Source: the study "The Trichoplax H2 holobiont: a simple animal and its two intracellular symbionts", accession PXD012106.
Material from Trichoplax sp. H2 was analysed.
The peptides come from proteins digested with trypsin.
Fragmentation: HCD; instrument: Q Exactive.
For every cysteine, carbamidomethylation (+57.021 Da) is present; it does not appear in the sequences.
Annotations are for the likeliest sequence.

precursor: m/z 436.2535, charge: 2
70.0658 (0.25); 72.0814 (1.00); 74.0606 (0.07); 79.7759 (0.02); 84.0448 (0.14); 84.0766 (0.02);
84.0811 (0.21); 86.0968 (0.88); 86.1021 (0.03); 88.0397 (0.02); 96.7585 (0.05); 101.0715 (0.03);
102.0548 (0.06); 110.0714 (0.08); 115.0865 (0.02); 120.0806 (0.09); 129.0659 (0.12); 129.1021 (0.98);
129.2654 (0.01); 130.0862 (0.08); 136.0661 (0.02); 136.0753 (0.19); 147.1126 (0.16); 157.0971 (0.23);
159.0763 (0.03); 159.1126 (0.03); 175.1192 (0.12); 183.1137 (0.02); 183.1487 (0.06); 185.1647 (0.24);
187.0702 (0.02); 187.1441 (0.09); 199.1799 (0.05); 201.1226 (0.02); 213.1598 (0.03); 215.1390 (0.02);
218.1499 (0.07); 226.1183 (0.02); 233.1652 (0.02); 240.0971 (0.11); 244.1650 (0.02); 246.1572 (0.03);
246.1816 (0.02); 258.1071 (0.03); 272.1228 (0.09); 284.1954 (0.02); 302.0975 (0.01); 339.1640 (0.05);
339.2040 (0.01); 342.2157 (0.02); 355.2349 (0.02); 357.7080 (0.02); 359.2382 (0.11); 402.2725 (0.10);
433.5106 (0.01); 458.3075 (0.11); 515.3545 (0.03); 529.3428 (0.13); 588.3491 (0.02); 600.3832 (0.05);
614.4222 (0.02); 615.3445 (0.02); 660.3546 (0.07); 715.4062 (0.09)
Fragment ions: y1 +R at 175.1192 | y2 +A at 246.1572 | y3 +L at 359.2382 | y4 +V at 458.3075 | y5 +A at 529.3428 | y6 +A at 600.3832 | y7 +D at 715.4062 | b2 +GV at 157.0971 | b3 +D at 272.1228 | y3-NH3 at 342.2157 | a2 at 129.1021 | int(DA-CO) at 159.0763 | int(VL-CO) at 185.1647 | int(DA) at 187.0702 | int(VL) at 213.1598 | int(DAA) at 258.1071 | int(AVL) at 284.1954 | int(AAVL) at 355.2349 | immonium V at 72.0814 | immonium L/I at 86.0968 | immonium D at 88.0397
Top hit: GVDAAVLAR
Conf.: 0.99
Calculated mass: 870.4923 Da | Precursor error: +0.2 ppm | Cleavages seen: 7 of 8 | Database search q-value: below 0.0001 | Measured neutral mass: 870.492 Da